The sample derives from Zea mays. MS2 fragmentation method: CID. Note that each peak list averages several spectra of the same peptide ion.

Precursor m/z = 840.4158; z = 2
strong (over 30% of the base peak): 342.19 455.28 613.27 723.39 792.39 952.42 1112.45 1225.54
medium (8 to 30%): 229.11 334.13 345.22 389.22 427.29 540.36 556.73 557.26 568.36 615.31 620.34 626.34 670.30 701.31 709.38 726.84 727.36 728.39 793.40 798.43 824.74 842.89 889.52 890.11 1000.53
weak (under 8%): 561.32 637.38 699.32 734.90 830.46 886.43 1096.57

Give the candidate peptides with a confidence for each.
IDLLLC[Carbamidomethyl]C[Carbamidomethyl]GDFQAVR
ID confidence: 99%

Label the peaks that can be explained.
229.11 → b2
342.19 → b3
345.22 → y3
427.29 → a4
455.28 → b4
540.36 → a5
556.73 → y9(2+)
568.36 → b5
613.27 → y10(2+)
620.34 → y5
728.39 → b6
792.39 → y7
793.40 → y7 M+1
952.42 → y8
1112.45 → y9
1225.54 → y10

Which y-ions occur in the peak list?
y3, y5, y7, y8, y9 and y10.

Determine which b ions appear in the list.
b2, b3, b4, b5 and b6.

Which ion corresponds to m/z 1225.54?
m/z 1225.54 is identified as y10, representing the last 10 residues (LCCGDFQAVR), charge 1+.